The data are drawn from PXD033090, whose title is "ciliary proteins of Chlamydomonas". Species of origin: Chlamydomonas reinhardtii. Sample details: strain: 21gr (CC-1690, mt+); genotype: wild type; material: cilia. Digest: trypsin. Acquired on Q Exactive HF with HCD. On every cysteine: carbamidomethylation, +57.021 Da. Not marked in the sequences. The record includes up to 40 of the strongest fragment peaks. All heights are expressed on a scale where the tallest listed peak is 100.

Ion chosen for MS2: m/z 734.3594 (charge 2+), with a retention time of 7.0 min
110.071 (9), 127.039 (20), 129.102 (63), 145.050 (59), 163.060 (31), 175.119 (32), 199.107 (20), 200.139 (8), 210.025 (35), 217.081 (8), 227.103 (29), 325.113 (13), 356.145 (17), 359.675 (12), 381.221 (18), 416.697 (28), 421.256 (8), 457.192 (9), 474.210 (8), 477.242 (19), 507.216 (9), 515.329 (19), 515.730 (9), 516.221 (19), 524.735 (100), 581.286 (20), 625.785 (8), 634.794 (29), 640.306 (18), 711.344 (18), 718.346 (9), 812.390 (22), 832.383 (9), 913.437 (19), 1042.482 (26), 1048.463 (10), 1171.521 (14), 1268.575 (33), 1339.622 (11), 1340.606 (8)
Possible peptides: {"KAPEETTAYGGSTR": "almost certain, 99%"}
Elemental formula: C61H98N18O24
Theoretical neutral mass: 1466.7001 Da
Explained intensity: 33%
Bond coverage: 10 of 13
Protein match: 5'-nucleotidase (CHLRE_03g180450v5, A0A2K3DXP6)
Residues: 66-79
Taxon: Chlamydomonas reinhardtii
Stretches of unproven order: G10-T13
Peak assignments:
y12 1268.575
y1 175.119
y12^2+ 634.794
y10 1042.482
y8 812.390
y9 913.437
y5 477.242
y6 640.306
y7 711.344
PEE internal 356.145
y11 1171.521
y13 1339.622
PEET internal 457.192
b2 200.139
y12-H2O^2+ 625.785